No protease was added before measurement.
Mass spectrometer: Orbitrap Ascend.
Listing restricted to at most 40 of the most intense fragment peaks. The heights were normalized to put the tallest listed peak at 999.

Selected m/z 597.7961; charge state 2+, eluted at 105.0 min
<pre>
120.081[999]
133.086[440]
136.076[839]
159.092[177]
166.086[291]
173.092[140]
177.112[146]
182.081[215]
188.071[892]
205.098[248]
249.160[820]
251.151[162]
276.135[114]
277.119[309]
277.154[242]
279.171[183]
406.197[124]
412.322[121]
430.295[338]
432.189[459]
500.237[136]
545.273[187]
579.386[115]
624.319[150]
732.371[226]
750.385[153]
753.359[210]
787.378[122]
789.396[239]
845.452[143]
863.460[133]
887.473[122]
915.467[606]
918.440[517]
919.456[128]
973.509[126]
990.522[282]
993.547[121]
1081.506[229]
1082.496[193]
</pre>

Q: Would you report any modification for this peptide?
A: Modifications to report: none.

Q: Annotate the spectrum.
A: y1 +F (166.086), y3 +HE (432.189), y4 +L (545.273), y6 +MI (789.396), y7 +E (918.440), y8 +Y (1081.506), b2 +IY (277.154), b3 +E (406.197), y2-H2O (277.119), a2 (249.160), int(LH) (251.151), imm(F) (120.081), imm(Y) (136.076)

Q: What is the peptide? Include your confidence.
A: IYEMILHEF (secure)

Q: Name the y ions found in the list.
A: y1, y3, y4, y6, y7 and y8.

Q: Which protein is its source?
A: Vacuolar protein sorting-associated protein 41 homolog (VPS41, P49754), residues 460 to 468.

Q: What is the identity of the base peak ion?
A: Ion imm(F) is the peak at m/z 120.081: the immonium ion of phenylalanine.